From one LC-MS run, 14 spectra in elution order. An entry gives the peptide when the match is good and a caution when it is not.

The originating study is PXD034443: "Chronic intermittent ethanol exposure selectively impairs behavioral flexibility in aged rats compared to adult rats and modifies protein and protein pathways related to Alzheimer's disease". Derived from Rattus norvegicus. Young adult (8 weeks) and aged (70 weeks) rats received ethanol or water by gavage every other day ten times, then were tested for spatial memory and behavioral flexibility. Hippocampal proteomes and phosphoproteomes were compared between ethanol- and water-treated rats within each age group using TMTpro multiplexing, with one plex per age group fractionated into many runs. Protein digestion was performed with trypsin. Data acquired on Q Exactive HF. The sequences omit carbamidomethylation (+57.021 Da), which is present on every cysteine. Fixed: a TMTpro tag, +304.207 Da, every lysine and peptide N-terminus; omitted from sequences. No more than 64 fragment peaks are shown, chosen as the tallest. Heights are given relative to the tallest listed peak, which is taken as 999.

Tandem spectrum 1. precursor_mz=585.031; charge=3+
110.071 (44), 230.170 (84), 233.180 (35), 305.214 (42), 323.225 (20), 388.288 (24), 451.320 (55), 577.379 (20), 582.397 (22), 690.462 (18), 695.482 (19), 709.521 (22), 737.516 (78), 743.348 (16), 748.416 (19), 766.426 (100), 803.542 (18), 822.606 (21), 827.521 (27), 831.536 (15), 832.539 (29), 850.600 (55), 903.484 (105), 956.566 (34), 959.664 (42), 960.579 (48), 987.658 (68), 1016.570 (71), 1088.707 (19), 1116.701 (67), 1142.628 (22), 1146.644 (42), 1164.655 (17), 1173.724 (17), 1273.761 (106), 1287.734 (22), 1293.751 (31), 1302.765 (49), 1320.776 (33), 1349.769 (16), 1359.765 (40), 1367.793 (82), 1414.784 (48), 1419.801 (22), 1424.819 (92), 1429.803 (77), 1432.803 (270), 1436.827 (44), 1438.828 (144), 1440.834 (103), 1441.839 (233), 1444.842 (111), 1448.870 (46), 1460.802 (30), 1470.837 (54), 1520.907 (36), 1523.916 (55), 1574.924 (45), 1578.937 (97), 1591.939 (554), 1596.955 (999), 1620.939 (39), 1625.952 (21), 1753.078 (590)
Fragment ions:
110.071 imm. H
305.214 intact tag
451.320 y1
709.521 a1
737.516 b1
748.416 y4-H2O
766.426 y4
822.606 a2
850.600 b2
903.484 y5
959.664 a3
987.658 b3
1016.570 y6
1088.707 a4
1116.701 b4
1173.724 b5
1302.765 b6
1753.078 parent
Best candidate: KLHEGEK
Probability: 90%
Mods: only the fixed ones
Explained intensity: 27%
Bonds covered: 6 of 6
Order taken from the database: none

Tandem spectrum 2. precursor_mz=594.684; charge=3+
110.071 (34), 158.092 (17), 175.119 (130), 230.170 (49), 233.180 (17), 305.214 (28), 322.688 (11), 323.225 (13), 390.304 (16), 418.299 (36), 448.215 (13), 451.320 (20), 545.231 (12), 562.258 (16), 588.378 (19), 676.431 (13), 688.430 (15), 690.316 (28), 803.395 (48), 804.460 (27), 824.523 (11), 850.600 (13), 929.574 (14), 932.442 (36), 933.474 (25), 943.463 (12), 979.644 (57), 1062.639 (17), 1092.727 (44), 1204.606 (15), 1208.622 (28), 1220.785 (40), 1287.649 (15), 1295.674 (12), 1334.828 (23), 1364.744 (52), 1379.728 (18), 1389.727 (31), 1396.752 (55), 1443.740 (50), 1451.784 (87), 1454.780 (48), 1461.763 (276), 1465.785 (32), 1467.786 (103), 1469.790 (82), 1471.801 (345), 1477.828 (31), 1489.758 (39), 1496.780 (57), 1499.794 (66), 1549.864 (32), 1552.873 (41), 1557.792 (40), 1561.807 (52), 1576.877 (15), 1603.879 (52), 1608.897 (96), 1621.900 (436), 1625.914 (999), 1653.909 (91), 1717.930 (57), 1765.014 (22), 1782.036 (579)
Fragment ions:
158.092 y1-NH3
175.119 y1
305.214 intact tag
390.304 a1
418.299 b1
448.215 y4
545.231 y5-NH3
562.258 y5
690.316 y6
803.395 y7
804.460 b9++
850.600 b2
932.442 y8
979.644 b3
1092.727 b4
1220.785 b5
1334.828 b6
1364.744 y9
1782.036 parent
Best candidate: IKEIQNTGDR
Probability: 90%
Mods: only the fixed ones
Explained intensity: 25%
Bonds covered: 7 of 9
Order taken from the database: T7-D9

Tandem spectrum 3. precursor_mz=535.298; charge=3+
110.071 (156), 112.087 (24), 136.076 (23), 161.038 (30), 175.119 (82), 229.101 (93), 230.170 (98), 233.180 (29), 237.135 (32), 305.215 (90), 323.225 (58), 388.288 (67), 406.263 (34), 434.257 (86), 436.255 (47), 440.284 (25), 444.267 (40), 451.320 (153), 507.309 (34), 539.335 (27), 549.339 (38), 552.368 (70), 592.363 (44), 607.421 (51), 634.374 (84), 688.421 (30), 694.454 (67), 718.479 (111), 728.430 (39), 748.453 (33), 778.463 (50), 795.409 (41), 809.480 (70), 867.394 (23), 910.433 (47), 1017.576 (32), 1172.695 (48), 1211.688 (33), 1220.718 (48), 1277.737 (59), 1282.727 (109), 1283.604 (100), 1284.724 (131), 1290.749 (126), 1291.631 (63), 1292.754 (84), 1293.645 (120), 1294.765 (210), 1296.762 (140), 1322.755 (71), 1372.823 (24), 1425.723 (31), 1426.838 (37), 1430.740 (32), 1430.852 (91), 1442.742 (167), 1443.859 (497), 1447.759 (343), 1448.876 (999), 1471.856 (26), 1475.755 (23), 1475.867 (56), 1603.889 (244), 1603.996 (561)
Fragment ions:
112.087 imm. R-NH3
175.119 y1
305.215 intact tag
436.255 b1
549.339 b2
607.421 y2
694.454 y3
795.409 b4
809.480 y4
910.433 b5
1603.889 parent
Best candidate: MIMDDSKR
Probability: 90%
Mods: only the fixed ones
Explained intensity: 12%
Bonds covered: 6 of 7
Order taken from the database: M3-D4

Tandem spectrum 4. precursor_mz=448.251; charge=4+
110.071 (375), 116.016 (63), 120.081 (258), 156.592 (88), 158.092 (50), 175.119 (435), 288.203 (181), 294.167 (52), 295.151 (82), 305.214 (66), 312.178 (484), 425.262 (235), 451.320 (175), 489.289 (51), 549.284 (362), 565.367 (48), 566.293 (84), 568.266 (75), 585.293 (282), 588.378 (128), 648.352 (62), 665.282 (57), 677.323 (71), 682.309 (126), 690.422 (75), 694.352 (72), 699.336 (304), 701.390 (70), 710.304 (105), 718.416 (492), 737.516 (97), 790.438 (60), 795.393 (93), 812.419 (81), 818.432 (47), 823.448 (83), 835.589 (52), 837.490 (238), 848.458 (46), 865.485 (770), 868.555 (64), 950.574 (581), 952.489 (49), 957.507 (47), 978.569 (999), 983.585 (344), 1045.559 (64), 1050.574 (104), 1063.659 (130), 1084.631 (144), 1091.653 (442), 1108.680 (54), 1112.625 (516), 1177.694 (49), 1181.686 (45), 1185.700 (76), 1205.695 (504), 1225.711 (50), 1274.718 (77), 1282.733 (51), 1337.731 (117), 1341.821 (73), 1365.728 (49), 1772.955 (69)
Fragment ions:
110.071 imm. H
120.081 imm. F
156.592 y2++
158.092 y1-NH3
175.119 y1
294.167 y2-H2O
295.151 y2-NH3
305.214 intact tag
312.178 y2
425.262 y3
568.266 y4-NH3
585.293 y4
682.309 y5-NH3
690.422 a3
699.336 y5
701.390 b3-NH3
718.416 b3
795.393 y6-NH3
812.419 y6
837.490 a4
848.458 b4-NH3
865.485 b4
950.574 a5
978.569 b5
1063.659 a6
1091.653 b6
1177.694 a7
1205.695 b7
1337.731 a8
1365.728 b8
Best candidate: RQEFLLNCLHR
Probability: 99%
Mods: only the fixed ones
Explained intensity: 68%
Bonds covered: 8 of 10
Order taken from the database: R1-E3

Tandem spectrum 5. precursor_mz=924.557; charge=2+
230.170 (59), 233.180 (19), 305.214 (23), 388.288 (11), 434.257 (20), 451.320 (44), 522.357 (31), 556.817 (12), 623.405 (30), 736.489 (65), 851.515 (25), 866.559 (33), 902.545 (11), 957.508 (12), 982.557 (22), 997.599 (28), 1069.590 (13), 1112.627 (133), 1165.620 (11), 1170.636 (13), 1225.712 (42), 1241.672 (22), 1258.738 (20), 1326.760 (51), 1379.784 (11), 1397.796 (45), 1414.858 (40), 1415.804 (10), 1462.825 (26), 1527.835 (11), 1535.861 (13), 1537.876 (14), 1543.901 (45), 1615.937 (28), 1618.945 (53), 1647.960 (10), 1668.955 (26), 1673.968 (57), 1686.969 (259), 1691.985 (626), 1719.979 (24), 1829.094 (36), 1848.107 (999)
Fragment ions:
305.214 intact tag
434.257 b1
451.320 y1
522.357 y2
556.817 b4++
623.405 y3
736.489 y4
851.515 y5
866.559 b2
982.557 y6
997.599 b3
1112.627 b4
1225.712 b5
1326.760 b6
1379.784 b7-H2O
1397.796 b7
1414.858 y7
1848.107 parent
Best candidate: EKMDLTAK
Probability: 99%
Mods: only the fixed ones
Explained intensity: 54%
Bonds covered: 7 of 7
Order taken from the database: none

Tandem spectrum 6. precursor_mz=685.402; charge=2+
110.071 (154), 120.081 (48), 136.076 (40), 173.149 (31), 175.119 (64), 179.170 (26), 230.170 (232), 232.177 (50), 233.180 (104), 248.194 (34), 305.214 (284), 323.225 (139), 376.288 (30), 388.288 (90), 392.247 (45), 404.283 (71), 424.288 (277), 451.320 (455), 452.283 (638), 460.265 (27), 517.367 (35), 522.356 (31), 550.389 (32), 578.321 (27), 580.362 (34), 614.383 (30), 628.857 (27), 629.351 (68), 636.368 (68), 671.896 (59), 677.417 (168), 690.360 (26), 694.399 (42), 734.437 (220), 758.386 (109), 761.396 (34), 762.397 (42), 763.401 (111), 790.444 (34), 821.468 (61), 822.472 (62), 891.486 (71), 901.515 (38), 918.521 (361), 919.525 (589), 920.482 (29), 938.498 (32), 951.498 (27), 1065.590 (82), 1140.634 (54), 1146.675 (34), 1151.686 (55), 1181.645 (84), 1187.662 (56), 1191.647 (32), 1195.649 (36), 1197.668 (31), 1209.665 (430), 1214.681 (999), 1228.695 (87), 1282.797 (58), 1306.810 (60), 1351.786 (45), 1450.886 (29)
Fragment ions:
120.081 imm. F
305.214 intact tag
424.288 a1
451.320 y1
452.283 b1
580.362 y2
636.368 b3
677.417 y3
734.437 y4
790.444 b5
821.468 y5
822.472 y5 iso1
918.521 y6
Best candidate: FPSGPEK
Probability: 99%
Mods: only the fixed ones
Explained intensity: 36%
Bonds covered: 6 of 6
Order taken from the database: none

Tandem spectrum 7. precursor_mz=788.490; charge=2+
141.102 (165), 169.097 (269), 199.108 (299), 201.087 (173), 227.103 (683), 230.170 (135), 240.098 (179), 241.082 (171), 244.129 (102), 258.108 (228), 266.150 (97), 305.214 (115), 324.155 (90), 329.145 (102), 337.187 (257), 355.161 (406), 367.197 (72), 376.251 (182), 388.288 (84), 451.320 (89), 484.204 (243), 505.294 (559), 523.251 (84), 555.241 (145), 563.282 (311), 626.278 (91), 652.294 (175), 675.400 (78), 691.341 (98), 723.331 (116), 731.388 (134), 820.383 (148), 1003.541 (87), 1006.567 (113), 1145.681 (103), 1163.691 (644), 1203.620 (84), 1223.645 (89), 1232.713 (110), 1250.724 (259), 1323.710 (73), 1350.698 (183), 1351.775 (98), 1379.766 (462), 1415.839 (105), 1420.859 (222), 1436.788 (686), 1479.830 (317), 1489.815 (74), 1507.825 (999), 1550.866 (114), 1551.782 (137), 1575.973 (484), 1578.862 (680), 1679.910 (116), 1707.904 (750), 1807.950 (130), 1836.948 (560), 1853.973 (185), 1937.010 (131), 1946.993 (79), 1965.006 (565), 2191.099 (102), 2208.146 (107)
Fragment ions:
305.214 intact tag
451.320 y1
675.400 b3
1575.973 parent
Best candidate: ELQIHSLK
Probability: 40%

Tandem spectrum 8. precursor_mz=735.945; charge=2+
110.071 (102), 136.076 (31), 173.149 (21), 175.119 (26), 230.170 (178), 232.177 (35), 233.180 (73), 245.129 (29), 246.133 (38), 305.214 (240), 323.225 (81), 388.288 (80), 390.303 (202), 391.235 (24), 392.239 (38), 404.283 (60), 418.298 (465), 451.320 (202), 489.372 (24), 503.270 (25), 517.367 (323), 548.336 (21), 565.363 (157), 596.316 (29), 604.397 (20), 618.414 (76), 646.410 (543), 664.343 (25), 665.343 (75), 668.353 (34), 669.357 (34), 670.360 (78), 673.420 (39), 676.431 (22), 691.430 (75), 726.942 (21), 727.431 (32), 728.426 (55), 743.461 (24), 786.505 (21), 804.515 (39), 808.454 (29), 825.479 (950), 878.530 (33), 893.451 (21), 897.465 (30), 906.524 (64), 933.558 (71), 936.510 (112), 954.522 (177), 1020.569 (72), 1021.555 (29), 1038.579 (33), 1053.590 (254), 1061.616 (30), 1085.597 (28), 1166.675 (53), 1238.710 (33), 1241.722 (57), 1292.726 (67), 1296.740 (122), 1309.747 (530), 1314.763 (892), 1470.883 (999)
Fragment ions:
136.076 imm. Y
305.214 intact tag
390.303 a1
418.298 b1
451.320 y1
489.372 a2
517.367 b2
548.336 y2-NH3
565.363 y2
618.414 a3
646.410 b3
726.942 parent-H2O++
727.431 parent-NH3++
728.426 y3
743.461 b4
808.454 y4-NH3
825.479 y4
878.530 a5
906.524 b5
936.510 y5-H2O
954.522 y5
1020.569 b6
1053.590 y6
1470.883 parent
Best candidate: IVEPYNK
Probability: 99%
Mods: only the fixed ones
Explained intensity: 61%
Bonds covered: 6 of 6
Order taken from the database: none

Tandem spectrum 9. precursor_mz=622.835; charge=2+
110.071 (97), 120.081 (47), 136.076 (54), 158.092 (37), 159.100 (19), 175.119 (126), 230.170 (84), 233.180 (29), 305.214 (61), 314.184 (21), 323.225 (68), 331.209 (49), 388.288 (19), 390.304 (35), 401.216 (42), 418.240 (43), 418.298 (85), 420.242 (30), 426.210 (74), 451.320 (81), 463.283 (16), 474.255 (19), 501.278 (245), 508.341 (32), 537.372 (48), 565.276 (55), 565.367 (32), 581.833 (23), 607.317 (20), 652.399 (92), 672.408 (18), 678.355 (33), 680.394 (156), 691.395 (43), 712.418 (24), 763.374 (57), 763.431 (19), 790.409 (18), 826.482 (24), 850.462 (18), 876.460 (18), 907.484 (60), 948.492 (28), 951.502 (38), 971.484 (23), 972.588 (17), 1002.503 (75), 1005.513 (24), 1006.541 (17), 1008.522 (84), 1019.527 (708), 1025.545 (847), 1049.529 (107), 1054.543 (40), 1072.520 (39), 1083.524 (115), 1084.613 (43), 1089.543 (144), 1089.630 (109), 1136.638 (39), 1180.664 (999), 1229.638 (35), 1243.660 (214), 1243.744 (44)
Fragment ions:
120.081 imm. F
158.092 y1-NH3
175.119 y1
305.214 intact tag
314.184 y3-NH3
331.209 y3
390.304 a1
401.216 y4-NH3
418.240 y4
418.298 b1
501.278 y5-CH4SO
537.372 a2
565.276 y5
565.367 b2
652.399 a3
680.394 b3
763.374 y7-CH4SO
763.431 b4-CH4SO
850.462 b5-CH4SO
907.484 b6-CH4SO
971.484 b6
Best candidate: LFDM[+15.9949]SGVR
Probability: 90%
Mods: oxidation on M4
Explained intensity: 23%
Bonds covered: 7 of 7
Order taken from the database: none

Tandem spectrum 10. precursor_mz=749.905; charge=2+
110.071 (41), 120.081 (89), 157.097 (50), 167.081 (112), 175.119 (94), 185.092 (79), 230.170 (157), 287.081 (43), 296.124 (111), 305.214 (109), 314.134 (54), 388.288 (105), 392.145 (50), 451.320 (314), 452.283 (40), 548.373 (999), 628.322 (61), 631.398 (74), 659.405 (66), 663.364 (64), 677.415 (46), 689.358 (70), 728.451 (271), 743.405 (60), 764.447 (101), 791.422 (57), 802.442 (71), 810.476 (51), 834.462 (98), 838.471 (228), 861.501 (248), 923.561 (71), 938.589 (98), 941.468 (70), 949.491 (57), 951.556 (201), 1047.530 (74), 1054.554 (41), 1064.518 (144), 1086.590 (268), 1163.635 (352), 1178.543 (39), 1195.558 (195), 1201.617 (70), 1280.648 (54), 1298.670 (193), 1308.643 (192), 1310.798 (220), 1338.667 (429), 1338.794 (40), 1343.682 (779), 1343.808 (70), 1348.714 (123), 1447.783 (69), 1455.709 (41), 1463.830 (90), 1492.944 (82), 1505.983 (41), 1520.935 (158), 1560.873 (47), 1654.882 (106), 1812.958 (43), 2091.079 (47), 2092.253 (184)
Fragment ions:
120.081 imm. F
175.119 y1
305.214 intact tag
452.283 b1
941.468 b5
1047.530 y9
1054.554 b6
Best candidate: FLCSELQAAR
Probability: 90%
Mods: only the fixed ones
Explained intensity: 6%
Bonds covered: 4 of 9
Order taken from the database: L2-E5, Q7-A9

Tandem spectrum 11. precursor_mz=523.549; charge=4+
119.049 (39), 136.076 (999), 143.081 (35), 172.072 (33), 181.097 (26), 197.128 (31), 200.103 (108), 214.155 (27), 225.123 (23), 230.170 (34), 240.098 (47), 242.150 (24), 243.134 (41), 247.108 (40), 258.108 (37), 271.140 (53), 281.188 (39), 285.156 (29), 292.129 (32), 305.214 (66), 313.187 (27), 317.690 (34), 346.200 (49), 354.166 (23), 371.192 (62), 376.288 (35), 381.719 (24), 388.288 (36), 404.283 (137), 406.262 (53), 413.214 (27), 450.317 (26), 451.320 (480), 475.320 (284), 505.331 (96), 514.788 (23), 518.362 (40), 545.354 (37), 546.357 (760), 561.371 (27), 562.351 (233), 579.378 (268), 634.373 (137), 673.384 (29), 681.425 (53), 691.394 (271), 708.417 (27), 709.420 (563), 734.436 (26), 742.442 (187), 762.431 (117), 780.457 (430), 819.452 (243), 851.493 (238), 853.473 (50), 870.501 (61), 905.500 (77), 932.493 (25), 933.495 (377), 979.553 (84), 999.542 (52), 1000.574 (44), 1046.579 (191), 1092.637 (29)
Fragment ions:
136.076 imm. Y
143.081 int(AA)
200.103 int(AQ)
214.155 int(QL-CO)
225.123 int(LE-H2O)
240.098 int(EQ-H2O)
242.150 int(QL)
243.134 int(LE)
258.108 int(EQ)
271.140 int(AAQ)
292.129 int(QY)
305.214 intact tag
313.187 int(AQL)
371.192 int(QLE)
376.288 a1
404.283 b1
451.320 y1
475.320 b2
518.362 a3
546.357 b3
561.371 y2-H2O
562.351 y2-NH3
579.378 y2
681.425 a4
709.420 b4
742.442 y3
780.457 b5
851.493 b6
853.473 y4-NH3
870.501 y4
979.553 b7
999.542 y5
1092.637 b8
Best candidate: VAAYAAQLEQYQK
Probability: 99%
Mods: only the fixed ones
Explained intensity: 71%
Bonds covered: 12 of 12
Order taken from the database: none

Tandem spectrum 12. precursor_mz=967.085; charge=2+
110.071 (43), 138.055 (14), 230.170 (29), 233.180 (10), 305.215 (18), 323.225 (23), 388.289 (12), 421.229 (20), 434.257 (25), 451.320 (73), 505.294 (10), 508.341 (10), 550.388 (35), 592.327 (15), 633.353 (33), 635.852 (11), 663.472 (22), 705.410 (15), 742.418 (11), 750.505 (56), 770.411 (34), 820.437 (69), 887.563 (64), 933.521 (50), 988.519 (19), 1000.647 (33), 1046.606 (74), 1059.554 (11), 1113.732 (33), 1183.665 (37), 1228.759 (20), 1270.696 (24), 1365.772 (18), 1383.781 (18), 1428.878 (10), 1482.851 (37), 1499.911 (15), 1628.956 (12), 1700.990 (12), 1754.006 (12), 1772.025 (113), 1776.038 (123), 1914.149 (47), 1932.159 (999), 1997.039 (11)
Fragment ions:
110.071 imm. H
305.215 intact tag
434.257 b1
451.320 y1
505.294 b2
550.388 y2
592.327 b3
635.852 b9++
663.472 y3
705.410 b4
750.505 y4
820.437 b5
887.563 y5
933.521 b6
1000.647 y6
1046.606 b7
1113.732 y7
1183.665 b8
1228.759 y8
1270.696 b9
1365.772 b10-H2O
1383.781 b10
1428.878 y10
1482.851 b11
1499.911 y11
Best candidate: EASIDILHSIVK
Probability: 99%
Mods: only the fixed ones
Explained intensity: 35%
Bonds covered: 11 of 11
Order taken from the database: none

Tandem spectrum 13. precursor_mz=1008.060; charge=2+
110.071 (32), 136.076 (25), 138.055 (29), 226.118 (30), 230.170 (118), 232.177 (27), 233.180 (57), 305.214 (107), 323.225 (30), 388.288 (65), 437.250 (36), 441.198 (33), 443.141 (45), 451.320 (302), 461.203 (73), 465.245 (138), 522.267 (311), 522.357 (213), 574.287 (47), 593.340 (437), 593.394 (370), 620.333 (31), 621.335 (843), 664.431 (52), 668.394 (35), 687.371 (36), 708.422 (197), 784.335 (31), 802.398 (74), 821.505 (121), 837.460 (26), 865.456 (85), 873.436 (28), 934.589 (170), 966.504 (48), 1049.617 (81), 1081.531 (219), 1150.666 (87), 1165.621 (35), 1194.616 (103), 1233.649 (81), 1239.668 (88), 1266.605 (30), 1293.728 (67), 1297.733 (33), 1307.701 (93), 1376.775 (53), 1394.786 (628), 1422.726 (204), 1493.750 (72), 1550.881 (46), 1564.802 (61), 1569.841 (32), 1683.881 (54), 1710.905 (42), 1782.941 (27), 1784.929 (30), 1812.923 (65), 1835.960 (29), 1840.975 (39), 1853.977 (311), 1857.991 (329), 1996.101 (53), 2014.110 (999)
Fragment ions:
305.214 intact tag
437.250 a1
451.320 y1
461.203 int(PFTD)
465.245 b1
522.267 b2
522.357 y2
574.287 int(PFTDL)
593.340 a3
593.394 y3
621.335 b3
687.371 int(PFTDLL)
708.422 y4
821.505 y5
837.460 a5
865.456 b5
934.589 y6
966.504 b6
1049.617 y7
1081.531 b7
1150.666 y8
1194.616 b8
1297.733 y9
1307.701 b9
1376.775 y10-H2O
1394.786 y10
1422.726 b10
1493.750 b11
1550.881 y12
1564.802 b12
Best candidate: CGVPFTDLLDAAK
Probability: 99%
Mods: only the fixed ones
Explained intensity: 63%
Bonds covered: 12 of 12
Order taken from the database: none

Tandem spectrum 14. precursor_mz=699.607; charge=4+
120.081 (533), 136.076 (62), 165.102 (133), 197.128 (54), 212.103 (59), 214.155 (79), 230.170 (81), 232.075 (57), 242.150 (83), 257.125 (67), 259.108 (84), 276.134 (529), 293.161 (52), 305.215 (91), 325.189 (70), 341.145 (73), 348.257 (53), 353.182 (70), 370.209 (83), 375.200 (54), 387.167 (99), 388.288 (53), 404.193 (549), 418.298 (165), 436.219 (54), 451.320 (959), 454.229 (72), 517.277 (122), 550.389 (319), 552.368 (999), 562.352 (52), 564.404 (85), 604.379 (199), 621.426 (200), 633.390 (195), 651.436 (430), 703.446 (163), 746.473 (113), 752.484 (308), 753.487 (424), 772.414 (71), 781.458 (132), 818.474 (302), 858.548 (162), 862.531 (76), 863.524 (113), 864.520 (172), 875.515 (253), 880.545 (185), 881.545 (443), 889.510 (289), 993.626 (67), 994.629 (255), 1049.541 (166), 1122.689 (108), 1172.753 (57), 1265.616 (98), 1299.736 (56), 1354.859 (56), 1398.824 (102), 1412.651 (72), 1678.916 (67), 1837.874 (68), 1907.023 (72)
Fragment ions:
120.081 imm. F
305.215 intact tag
375.200 int(FGGL)
418.298 b1
451.320 y1
550.389 y2
604.379 b2
621.426 y3
703.446 b3
781.458 y4
818.474 b4
889.510 b5
1049.541 b6
1265.616 b8
1412.651 b9
1837.874 b14-CH4SO
Best candidate: LWVDACSEM[+15.9949]FGGLDICAVK
Probability: 99%
Mods: oxidation on M9
Explained intensity: 34%
Bonds covered: 12 of 18
Order taken from the database: S7-E8, F10-I15